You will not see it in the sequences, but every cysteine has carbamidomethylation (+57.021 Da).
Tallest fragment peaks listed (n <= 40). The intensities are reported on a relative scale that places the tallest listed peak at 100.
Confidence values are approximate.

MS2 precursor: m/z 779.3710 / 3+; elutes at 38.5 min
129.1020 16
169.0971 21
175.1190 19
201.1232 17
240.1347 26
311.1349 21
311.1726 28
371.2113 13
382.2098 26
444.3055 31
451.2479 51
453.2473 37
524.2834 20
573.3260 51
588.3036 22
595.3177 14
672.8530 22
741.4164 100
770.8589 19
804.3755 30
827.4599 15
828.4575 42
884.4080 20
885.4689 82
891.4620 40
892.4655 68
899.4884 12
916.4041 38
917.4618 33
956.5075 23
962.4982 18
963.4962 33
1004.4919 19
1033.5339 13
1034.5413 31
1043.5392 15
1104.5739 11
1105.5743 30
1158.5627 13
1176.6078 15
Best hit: KSESGVTDLSSSDSAGSPAPTEVK [good]
Modified residues: none; Precursor mass error: -4.9 ppm; Intensity explained: 36%; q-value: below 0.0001; Protein: NOL1/NOP2/sun family protein (TGME49_288530, S8EZR0); Species: Toxoplasma gondii
Annotation:
129.1020 16 y1-H2O
169.0971 21 ?
175.1190 19 ?
201.1232 17 ?
240.1347 26 ?
311.1349 21 ?
311.1726 28 ?
371.2113 13 y7(2+)
382.2098 26 ?
444.3055 31 ?
451.2479 51 ?
453.2473 37 ?
524.2834 20 ?
573.3260 51 y5
588.3036 22 b6
595.3177 14 ?
672.8530 22 ?
741.4164 100 y7
770.8589 19 ?
804.3755 30 b8
827.4599 15 ?
828.4575 42 ?
884.4080 20 ?
885.4689 82 y9
891.4620 40 ?
892.4655 68 ?
899.4884 12 ?
916.4041 38 ?
917.4618 33 b9
956.5075 23 y10
962.4982 18 ?
963.4962 33 ?
1004.4919 19 b10
1033.5339 13 ?
1034.5413 31 ?
1043.5392 15 y11
1104.5739 11 ?
1105.5743 30 ?
1158.5627 13 y12
1176.6078 15 ?

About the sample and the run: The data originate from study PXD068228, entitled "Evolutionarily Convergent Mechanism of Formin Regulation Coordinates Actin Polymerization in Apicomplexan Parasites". Sample species: Toxoplasma gondii ME49. Protein cleavage by trypsin. Acquired on Orbitrap Eclipse.